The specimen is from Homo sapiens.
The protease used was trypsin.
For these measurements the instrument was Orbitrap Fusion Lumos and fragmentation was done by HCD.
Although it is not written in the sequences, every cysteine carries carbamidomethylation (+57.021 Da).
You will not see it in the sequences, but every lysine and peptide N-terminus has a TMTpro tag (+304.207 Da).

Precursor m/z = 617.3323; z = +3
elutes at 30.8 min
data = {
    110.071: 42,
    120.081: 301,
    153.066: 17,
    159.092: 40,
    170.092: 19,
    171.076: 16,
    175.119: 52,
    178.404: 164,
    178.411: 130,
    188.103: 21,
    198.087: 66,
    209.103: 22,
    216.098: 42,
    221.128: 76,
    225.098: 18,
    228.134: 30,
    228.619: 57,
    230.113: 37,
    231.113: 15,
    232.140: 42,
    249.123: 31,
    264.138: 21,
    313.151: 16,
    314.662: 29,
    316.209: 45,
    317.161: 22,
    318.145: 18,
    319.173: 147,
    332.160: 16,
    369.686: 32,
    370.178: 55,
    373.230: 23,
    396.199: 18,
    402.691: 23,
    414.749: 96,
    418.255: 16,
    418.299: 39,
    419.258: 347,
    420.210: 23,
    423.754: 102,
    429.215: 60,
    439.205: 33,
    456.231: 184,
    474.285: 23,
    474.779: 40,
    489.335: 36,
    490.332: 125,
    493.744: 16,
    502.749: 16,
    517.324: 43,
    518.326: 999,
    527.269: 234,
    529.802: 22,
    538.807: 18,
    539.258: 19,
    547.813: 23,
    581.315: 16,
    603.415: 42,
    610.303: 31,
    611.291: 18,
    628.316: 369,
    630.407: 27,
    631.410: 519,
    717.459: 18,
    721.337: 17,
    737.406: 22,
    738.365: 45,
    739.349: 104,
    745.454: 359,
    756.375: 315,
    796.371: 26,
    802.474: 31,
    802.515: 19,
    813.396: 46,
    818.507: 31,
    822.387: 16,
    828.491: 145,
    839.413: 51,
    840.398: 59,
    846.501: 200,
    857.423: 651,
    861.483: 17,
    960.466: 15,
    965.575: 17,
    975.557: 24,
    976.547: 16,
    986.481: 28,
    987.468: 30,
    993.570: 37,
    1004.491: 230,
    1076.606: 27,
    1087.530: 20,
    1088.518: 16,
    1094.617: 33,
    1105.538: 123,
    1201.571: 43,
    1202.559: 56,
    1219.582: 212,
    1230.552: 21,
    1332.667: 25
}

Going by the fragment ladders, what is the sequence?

Converting the precursor at m/z 617.3323 (3+) to neutral mass gives 1848.975 Da.

We read the y series from the C-terminus, starting from water plus a proton (19.018):
y1 175.119: +156.101 = R
y2 232.140: +57.021 = G
y3 319.173: +87.033 = S
y4 456.231: +137.058 = H
y5 527.269: +71.038 = A
y6 628.316: +101.047 = T
y7 756.375: +128.059 = Q
y8 857.423: +101.048 = T
y9 1004.491: +147.068 = F
y10 1105.538: +101.047 = T
y11 1219.582: +114.044 = N
y12 1332.667: +113.085 = L/I
From the final y ion to the whole peptide (MH+): 517.32 = a gap that may be G + R, or N + V, after taking off the terminal +304.21 (this step gives no order)

For the b series, read from the N-terminus and start from a proton (1.007):
b1 419.258: +418.251 = N with the terminal +304.21
b2 518.326: +99.068 = V
b3 631.410: +113.084 = L/I
b4 745.454: +114.044 = N
b5 846.501: +101.047 = T
b6 993.570: +147.069 = F
b7 1094.617: +101.047 = T

With a calculated mass of 1848.977 Da, NVINTFTQTAHSGR is the matched peptide. The mass differences alone cannot distinguish L from I.

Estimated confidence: 99%
Ion assignments: 518.33 = b2; 857.42 = y8; 631.41 = b3; 628.32 = y6; 745.45 = b4; 419.26 = b1; 756.38 = y7; 120.08 = imm F; 527.27 = y5; 1004.49 = y9; 1219.58 = y11; 846.50 = b5; 456.23 = y4; 319.17 = y3; 828.49 = b5-H2O; 490.33 = a2; 1105.54 = y10; 739.35 = y7-NH3; 221.13 = int(TF-CO); 198.09 = int(NT-H2O); 429.22 = y8^2; 840.40 = y8-NH3; 228.62 = y4^2; 1202.56 = y11-NH3; 370.18 = y7-NH3^2; 175.12 = y1; 839.41 = y8-H2O; 738.37 = y7-H2O; 1201.57 = y11-H2O; 232.14 = y2; 603.42 = a3; 110.07 = imm H; 216.10 = int(NT); 993.57 = b6; 230.11 = int(TQ); 439.21 = y4-NH3; 1094.62 = b7; 369.69 = y7-H2O^2; 249.12 = int(TF); 818.51 = a5; 987.47 = y9-NH3; 228.13 = int(IN); 314.66 = y6^2; 986.48 = y9-H2O; 1076.61 = b7-H2O; 1332.67 = y12; 975.56 = b6-H2O; 420.21 = y8-H2O^2; 209.10 = int(AH); 188.10 = int(NT-CO); 264.14 = y5^2; 1087.53 = y10-H2O; 225.10 = int(HS); 611.29 = y6-NH3; 717.46 = a4; 965.58 = a6; 502.75 = y9^2; 1088.52 = y10-NH3; 976.55 = b6-NH3; 493.74 = y9-H2O^2; 231.11 = int(TF-H2O)